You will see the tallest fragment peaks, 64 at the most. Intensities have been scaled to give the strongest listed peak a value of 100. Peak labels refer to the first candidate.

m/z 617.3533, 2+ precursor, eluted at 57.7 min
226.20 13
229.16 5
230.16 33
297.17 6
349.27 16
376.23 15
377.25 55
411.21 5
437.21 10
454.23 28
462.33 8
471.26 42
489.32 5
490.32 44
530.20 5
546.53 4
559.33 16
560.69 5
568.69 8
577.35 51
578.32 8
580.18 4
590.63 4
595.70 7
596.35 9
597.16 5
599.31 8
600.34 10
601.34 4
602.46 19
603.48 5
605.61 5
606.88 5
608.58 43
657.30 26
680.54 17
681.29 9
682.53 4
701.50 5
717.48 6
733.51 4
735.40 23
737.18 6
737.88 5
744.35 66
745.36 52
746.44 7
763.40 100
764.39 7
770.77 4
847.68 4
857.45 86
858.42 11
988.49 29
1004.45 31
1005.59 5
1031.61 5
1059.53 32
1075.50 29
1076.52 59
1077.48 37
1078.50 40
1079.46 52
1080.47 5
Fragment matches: {"y4": 471.26, "y5": 657.30, "y6": 744.35, "y7": 857.45, "b1": 377.25, "b2": 490.32, "b3": 577.35, "b4": 763.40, "b6": 988.49, "b7": 1059.53, "y2-NH3": 229.16, "y4-NH3": 454.23, "b3-H2O": 559.33, "a1": 349.27, "a2": 462.33, "a4": 735.40, "a7": 1031.61, "precursor-H2O++": 608.58, "b3 iso1": 578.32, "b4 iso1": 764.39, "y7 iso1": 858.42}
Candidate: [TMT6plex]-FLSWPQAR
Confidence: 99%
Mods: a TMT 6/10/11-plex tag on the N-terminus | Calculated monoisotopic mass: 1232.6869 Da | Error: +4.2 ppm | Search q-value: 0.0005 | Organism: Mus musculus | Observed mass: 1232.692 Da | Stretches of unproven order: P5-Q6

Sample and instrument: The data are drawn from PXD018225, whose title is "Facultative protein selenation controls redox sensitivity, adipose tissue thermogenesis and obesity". The sample analysed here came from Mus musculus. Peptides were generated by digestion with trypsin. MS2 spectra: CID, acquired on LTQ Orbitrap Velos. Expect fragment mass errors of up to 0.5 m/z.